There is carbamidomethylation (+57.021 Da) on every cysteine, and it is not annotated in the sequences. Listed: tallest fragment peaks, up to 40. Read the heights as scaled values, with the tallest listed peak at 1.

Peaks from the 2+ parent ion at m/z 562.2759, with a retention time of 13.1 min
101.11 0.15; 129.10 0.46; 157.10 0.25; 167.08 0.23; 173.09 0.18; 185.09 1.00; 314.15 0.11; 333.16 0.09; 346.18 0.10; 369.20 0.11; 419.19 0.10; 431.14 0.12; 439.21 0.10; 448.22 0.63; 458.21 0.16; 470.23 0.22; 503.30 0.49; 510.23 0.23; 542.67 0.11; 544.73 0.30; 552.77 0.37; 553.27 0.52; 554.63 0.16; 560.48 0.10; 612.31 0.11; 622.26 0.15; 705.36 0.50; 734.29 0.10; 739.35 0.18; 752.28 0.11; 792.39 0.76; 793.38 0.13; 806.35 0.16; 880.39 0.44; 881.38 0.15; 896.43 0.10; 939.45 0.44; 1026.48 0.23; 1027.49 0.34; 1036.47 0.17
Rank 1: PSFSSDMKPK, probability 0.99
Error: -0.6 ppm
Source protein: Liver carboxylesterase 1 (CES1, P23141)
Location: 453-462
Taxon: Homo sapiens
Precursor neutral mass: 1122.537 Da
Ion assignments: 101.11 -> imm K; 129.10 -> y1-H2O+; 157.10 -> a2+; 167.08 -> b2-H2O+; 185.09 -> b2+; 314.15 -> b3-H2O+; 419.19 -> b4+; 470.23 -> y8++; 503.30 -> y4+; 553.27 -> prec-H2O++; 705.36 -> y6+; 734.29 -> b7-H2O+; 752.28 -> b7+; 792.39 -> y7+; 880.39 -> b8+; 939.45 -> y8+; 1026.48 -> y9+

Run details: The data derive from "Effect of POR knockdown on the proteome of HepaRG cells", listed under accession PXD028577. The sample was prepared from Homo sapiens. Cleavage enzyme: trypsin. Mass spectrometer used: 6550 iFunnel Q-TOF LC/MS.